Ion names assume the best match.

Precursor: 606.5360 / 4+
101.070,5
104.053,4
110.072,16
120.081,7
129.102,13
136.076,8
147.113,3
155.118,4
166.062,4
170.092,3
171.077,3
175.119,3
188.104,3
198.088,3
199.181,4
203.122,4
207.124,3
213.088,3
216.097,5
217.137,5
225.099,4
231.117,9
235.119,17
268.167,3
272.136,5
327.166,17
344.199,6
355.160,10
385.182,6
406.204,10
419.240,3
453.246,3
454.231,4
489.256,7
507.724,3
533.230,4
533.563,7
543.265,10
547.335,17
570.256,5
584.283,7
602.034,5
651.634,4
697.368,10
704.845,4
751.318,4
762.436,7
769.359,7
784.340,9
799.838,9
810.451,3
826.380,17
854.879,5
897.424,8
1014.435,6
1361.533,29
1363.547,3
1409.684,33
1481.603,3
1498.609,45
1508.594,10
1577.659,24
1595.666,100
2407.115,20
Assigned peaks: a1 = 101.070 | imm M = 104.053 | imm H = 110.072 | y1 = 175.119 | a2 = 188.104 | b2-H2O = 198.088 | int. VM-CO = 203.122 | int. PH-CO = 207.124 | b2 = 216.097 | int. HS = 225.099 | int. VM = 231.117 | int. PH = 235.119 | y5^2+ = 272.136 | int. VML = 344.199 | b4-NH3 = 355.160 | y7^2+ = 385.182 | y4 = 406.204 | b5-H2O = 453.246 | b5-NH3 = 454.231 | y10^2+ = 507.724 | y5 = 543.265 | y16^3+ = 570.256 | b6-H2O = 584.283 | parent-H2O^4+ = 602.034 | y18^3+ = 651.634 | b7-H2O = 697.368 | y7 = 769.359 | b8-H2O = 810.451 | y8 = 826.380 | y16^2+ = 854.879 | y10 = 1014.435 | b13 = 1409.684 | y14-NH3 = 1481.603 | y14 = 1498.609 | y15-H2O = 1577.659 | y15 = 1595.666
Rank 1: QSGVVMLLPHSMEGMGPEHSSGR, probability 99%
PTMs: none
Formula: C100H163N31O33S3
Theoretical neutral mass: 2422.1192 Da
Error: -1.8 ppm
Cleavages seen: 11 of 22
Observed mass: 2422.115 Da

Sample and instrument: The sample analysed here came from Drosophila melanogaster. Sample details: strain: w1118; material: sperm from seminal vesicles; time: 7 days old; medium: cornmeal medium. The protease here was trypsin. Which instrument? Q Exactive.